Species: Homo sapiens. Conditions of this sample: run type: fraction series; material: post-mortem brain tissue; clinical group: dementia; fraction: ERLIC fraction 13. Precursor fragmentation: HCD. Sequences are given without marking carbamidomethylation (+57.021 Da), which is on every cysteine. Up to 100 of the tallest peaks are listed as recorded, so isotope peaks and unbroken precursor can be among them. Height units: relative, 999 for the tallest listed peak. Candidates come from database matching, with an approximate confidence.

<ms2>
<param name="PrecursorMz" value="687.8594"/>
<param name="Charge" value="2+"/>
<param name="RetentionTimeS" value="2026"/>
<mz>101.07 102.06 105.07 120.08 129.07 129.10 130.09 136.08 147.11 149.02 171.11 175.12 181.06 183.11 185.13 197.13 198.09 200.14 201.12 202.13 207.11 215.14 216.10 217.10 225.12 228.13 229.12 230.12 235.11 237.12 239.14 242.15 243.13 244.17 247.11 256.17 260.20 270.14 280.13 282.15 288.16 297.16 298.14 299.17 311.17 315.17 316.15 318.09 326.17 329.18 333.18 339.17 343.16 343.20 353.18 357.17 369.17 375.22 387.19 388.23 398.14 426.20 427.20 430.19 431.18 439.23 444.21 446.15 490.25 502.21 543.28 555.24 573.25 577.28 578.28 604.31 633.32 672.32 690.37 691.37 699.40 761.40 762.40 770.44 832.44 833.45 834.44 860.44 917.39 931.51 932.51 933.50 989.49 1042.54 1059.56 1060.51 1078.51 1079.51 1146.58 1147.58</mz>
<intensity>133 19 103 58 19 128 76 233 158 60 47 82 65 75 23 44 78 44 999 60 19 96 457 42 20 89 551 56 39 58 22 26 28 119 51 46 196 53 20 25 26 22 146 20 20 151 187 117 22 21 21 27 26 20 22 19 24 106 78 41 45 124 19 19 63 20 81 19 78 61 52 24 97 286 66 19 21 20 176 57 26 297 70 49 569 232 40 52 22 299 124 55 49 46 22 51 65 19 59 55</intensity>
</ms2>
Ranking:
1. DLSQVAAISN(+0.98)DLK (prob. 99%)
Mods: deamidation on N10 | Molecular formula: C58H99N15O23 | Calculated monoisotopic mass: 1373.7038 Da | Error: +0.3 ppm | Explained intensity: 73% | Bonds covered: 11 of 12 | From protein: Neurofilament light polypeptide (NEFL, P07196) | Species: Homo sapiens | Order not fixed by the main ion series: D1-L2
Ions assigned: imm(Q) 101.07; y1-H2O 129.10; y1-NH3 130.09; y1 147.11; int. VA 171.11; int. AI 185.13; int. SQ-H2O 198.09; int. QV-CO 200.14; a2 201.12; a2 M+1 202.13; int. SQ 216.10; int. SQ M+1 217.10; int. QV 228.13; b2 229.12; int. VAA 242.15; int. AAI 256.17; y2 260.20; a3 288.16; int. SQV-H2O 297.16; b3-H2O 298.14; int. QVA 299.17; int. LSQ-H2O 311.17; int. SQV 315.17; b3 316.15; int. SN(+0.98)D 318.09; int. LSQ 329.18; int. AAIS 343.20; y3 375.22; int. AISN(+0.98) 387.19; b4-H2O 426.20; int. ISN(+0.98)D 431.18; b4 444.21; y4 490.25; b5 543.28; y5 577.28; y5 M+1 578.28; y6 690.37; y6 M+1 691.37; y7 761.40; y7 M+1 762.40; y8 832.44; y8 M+1 833.45; y9 931.51; y9 M+1 932.51; y10-NH3 1042.54; y10 1059.56